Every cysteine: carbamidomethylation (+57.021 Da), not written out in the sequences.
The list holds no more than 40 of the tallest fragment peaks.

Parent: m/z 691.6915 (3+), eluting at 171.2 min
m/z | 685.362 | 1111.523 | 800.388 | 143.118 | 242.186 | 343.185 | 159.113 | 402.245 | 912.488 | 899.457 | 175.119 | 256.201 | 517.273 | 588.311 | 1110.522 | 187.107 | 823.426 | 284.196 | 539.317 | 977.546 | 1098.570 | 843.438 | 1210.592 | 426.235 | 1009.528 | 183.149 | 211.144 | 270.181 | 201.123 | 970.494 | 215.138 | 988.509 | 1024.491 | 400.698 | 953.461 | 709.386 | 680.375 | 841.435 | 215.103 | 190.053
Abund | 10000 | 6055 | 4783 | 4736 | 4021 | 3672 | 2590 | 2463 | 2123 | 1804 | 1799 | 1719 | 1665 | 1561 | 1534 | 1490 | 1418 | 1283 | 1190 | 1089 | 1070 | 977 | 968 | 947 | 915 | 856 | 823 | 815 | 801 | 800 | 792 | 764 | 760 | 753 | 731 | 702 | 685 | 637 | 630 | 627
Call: SVPLSQLGTGSFVDPAN[+0.9840]GVAR
Estimated confidence: fairly high, 90%
Mods: deamidation on N17
Formula: C90H145N25O31
Theoretical neutral mass: 2072.0538 Da
Error: -0.6 ppm
Share of listed intensity explained: 53%
Interpreted peaks: 685.362 -> y7 | 800.388 -> y8 | 343.185 -> y7^2 | 159.113 -> a2 | 402.245 -> y4 | 899.457 -> y9 | 175.119 -> y1 | 517.273 -> y5 | 588.311 -> y6 | 187.107 -> b2 | 539.317 -> PLSQL internal | 426.235 -> PLSQ internal | 1009.528 -> b11-H2O | 183.149 -> PL-CO internal | 211.144 -> PL internal | 201.123 -> LS internal | 400.698 -> y8^2 | 215.103 -> VD internal

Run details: The protein sample was treated with trypsin for digestion. Acquired on Q Exactive with HCD.